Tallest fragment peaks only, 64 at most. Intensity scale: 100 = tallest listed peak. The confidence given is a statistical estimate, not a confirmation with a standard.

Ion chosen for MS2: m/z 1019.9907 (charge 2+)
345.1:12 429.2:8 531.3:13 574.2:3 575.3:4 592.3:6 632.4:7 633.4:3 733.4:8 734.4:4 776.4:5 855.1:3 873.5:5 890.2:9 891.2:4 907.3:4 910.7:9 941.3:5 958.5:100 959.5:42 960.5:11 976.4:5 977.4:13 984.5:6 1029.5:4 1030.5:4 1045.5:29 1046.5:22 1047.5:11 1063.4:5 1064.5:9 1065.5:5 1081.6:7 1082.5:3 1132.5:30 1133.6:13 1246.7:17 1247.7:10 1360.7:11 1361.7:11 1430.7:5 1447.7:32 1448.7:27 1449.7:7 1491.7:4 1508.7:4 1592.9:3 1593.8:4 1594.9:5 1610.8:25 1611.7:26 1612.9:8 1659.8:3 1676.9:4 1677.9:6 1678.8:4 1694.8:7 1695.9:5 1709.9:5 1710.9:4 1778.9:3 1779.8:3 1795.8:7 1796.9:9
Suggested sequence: SNQVYSNNSSPQTTSVTPK
Estimated confidence: 99%
PTMs: none
Formula: C84H135N25O34
Error: +3.2 ppm
Explained intensity: 88%
Bond coverage: 13 of 18
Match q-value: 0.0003
Protein: DUF1410 domain-containing protein (mhp447, Q600K8)
Position in protein: 3366-3384
Peak annotations: {"345.1": "y3", "429.2": "b4", "531.3": "y5", "574.2": "b5-H2O", "575.3": "b5-NH3", "592.3": "b5", "632.4": "y6", "633.4": "y6 isotope", "733.4": "y7", "734.4": "y7 isotope", "776.4": "b7-NH3", "907.3": "b8", "910.7": "y17-H2O(2+)", "958.5": "y9", "959.5": "y9 isotope", "976.4": "b9-H2O", "977.4": "b9-NH3", "1045.5": "y10", "1046.5": "y10 isotope", "1063.4": "b10-H2O", "1064.5": "b10-NH3", "1065.5": "b10-NH3 isotope", "1081.6": "b10", "1082.5": "b10 isotope", "1132.5": "y11", "1133.6": "y11 isotope", "1246.7": "y12", "1247.7": "y12 isotope", "1360.7": "y13", "1361.7": "y13 isotope", "1430.7": "y14-NH3", "1447.7": "y14", "1448.7": "y14 isotope", "1491.7": "b14-NH3", "1508.7": "b14", "1592.9": "y15-H2O", "1593.8": "y15-NH3", "1594.9": "y15-NH3 isotope", "1610.8": "y15", "1611.7": "y15 isotope", "1676.9": "b16-H2O", "1677.9": "b16-NH3", "1678.8": "b16-NH3 isotope", "1694.8": "b16", "1695.9": "b16 isotope", "1709.9": "y16", "1710.9": "y16 isotope", "1778.9": "b17-NH3", "1779.8": "b17-NH3 isotope", "1795.8": "b17", "1796.9": "b17 isotope"}

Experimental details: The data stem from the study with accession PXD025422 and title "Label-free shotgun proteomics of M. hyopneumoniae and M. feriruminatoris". Organisms in this study: Mesomycoplasma hyopneumoniae 232 and Mycoplasma feriruminatoris. The sample: strain: 232; material: cells; medium: Hayflick medium without glucose with 0.5% sodium pyruvate; time: 48 h growth. Cleavage enzyme: trypsin. For these measurements the instrument was LTQ Orbitrap Velos and fragmentation was done by CID. Fragment tolerance: 0.5 m/z.